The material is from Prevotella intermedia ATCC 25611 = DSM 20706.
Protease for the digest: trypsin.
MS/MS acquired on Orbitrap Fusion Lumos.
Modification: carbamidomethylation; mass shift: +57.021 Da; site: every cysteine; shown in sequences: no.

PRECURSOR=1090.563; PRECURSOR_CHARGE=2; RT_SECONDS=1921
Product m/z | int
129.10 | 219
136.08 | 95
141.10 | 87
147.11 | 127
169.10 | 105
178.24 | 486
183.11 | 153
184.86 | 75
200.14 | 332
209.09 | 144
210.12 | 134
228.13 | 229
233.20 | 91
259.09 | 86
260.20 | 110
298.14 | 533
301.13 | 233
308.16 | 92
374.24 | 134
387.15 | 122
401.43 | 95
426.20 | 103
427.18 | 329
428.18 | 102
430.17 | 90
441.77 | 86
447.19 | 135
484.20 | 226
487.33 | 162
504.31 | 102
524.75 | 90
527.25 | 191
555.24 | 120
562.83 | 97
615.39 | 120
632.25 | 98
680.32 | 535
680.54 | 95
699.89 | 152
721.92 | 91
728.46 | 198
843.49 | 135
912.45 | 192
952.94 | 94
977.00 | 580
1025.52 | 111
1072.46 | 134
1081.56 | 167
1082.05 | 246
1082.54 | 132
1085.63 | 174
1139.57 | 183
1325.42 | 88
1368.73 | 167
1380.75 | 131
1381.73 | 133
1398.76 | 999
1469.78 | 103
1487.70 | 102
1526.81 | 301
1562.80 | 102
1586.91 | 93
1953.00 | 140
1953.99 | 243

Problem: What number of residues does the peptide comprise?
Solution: It has 20 residues.

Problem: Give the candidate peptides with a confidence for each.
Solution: QVPAEEGAPTDNKDIQLNLK, confident, 99%

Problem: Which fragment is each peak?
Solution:
m/z 129.10: y1-H2O
m/z 141.10: int. PA-CO
m/z 147.11: y1
m/z 169.10: int. PA
m/z 200.14: a2
m/z 210.12: b2-H2O
m/z 228.13: b2
m/z 259.09: int. EE
m/z 260.20: y2
m/z 298.14: int. PAE
m/z 308.16: b3-NH3
m/z 374.24: y3
m/z 387.15: int. AEEG
m/z 427.18: int. PAEE
m/z 428.18: int. PTDN
m/z 484.20: int. PAEEG
m/z 487.33: y4
m/z 555.24: int. PAEEGA
m/z 615.39: y5
m/z 699.89: y12^2+
m/z 728.46: y6
m/z 843.49: y7
m/z 977.00: y18^2+
m/z 1081.56: parent-H2O^2+
m/z 1082.05: parent-NH3^2+
m/z 1085.63: y9
m/z 1380.75: y12-H2O
m/z 1381.73: y12-NH3
m/z 1398.76: y12
m/z 1469.78: y13
m/z 1526.81: y14
m/z 1953.00: y18
m/z 1953.99: y18 isotope

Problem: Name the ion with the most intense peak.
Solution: The peak at m/z 1398.76 belongs to y12, i.e. the last 12 residues (PTDNKDIQLNLK), charge 1+.

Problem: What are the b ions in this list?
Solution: b2.

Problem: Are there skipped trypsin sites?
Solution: Missed sites: 1, after K13.

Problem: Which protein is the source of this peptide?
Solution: UPF0597 protein CLI71_04110 (CLI71_04110, A0A2A6EGP1), residues 163 to 182; number of other genes with the same peptide: 9.